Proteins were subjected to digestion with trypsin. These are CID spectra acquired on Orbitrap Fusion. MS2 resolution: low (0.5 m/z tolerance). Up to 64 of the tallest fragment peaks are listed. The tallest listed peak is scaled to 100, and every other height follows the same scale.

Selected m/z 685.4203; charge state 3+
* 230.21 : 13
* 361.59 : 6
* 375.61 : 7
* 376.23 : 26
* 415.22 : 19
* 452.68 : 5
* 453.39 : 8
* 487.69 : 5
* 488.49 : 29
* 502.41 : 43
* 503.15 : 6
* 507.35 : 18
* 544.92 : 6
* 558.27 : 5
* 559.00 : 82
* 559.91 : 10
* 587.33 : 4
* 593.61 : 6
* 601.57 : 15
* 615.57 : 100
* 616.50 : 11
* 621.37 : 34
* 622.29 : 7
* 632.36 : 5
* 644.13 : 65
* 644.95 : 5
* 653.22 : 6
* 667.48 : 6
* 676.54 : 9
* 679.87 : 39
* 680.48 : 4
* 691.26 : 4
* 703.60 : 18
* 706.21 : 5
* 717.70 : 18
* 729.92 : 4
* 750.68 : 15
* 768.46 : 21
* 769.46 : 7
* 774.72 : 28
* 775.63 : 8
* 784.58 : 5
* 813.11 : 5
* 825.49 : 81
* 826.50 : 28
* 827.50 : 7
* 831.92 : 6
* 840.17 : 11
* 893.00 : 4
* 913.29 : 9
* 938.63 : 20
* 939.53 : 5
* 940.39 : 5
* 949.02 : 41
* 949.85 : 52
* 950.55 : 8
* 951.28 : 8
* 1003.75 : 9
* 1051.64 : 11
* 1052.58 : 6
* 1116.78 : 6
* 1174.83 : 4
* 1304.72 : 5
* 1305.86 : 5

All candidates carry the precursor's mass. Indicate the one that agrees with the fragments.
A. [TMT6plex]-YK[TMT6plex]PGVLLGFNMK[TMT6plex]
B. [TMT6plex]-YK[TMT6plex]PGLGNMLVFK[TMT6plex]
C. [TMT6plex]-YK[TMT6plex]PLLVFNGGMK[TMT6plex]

Candidate A: [TMT6plex]-YK[TMT6plex]PGVLLGFNMK[TMT6plex]. Matches among the b and y ions: 22 for A, 9 for B and 12 for C.

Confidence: 0.99
Peak assignments: y1 at 376.23, b5++ at 502.41, y2 at 507.35, b6++ at 559.00, b7++ at 615.57, y3 at 621.37, y3 isotope at 622.29, b8++ at 644.13, b9++ at 717.70, y4 at 768.46, y4 isotope at 769.46, b10++ at 774.72, y5 at 825.49, y5 isotope at 826.50, b11++ at 840.17, y6 at 938.63, y6 isotope at 939.53, b5 at 1003.75, y7 at 1051.64, y7 isotope at 1052.58, b6 at 1116.78, y10 at 1304.72, y10 isotope at 1305.86